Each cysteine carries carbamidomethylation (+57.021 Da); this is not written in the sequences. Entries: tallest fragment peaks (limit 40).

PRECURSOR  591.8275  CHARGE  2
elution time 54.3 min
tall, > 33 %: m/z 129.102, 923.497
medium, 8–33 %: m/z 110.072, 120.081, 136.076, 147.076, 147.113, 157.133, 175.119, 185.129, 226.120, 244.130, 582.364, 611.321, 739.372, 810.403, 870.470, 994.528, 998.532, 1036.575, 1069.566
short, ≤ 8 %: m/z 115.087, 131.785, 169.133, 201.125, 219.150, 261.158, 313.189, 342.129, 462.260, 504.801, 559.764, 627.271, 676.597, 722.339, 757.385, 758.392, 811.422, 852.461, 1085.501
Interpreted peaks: 923.50: b8, 739.37: y7-H2O, 157.13: a2, 147.08: y2, 998.53: y9, 1069.57: y10, 870.47: y8, 1036.58: b9, 185.13: b2, 582.36: b5, 462.26: b8++, 313.19: b3, 852.46: y8-H2O, 342.13: PED internal, 757.39: y7
Candidate peptides: {"IAQLRPEDLAG": "very high"}
Modifications: none
Elemental formula: C51H87N15O17
Theoretical neutral mass: 1181.6404 Da
Bond coverage: 7 of 10
Taxon: Homo sapiens
Peptide ends: one end was not made by the enzyme
Stretches of unproven order: P6-D8, A10-G11

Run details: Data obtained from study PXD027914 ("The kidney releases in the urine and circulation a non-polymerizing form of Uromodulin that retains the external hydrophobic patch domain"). Sample from Homo sapiens. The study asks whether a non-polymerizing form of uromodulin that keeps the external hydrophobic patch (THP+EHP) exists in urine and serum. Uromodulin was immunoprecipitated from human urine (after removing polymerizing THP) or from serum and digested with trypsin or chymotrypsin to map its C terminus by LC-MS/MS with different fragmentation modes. Conditions of this sample: material: urine; method: Orbitrap Exploris 480, FAIMS 3 compensation voltages, 180 min gradient. The protein sample was treated with trypsin for digestion. Ion dissociation was performed by HCD.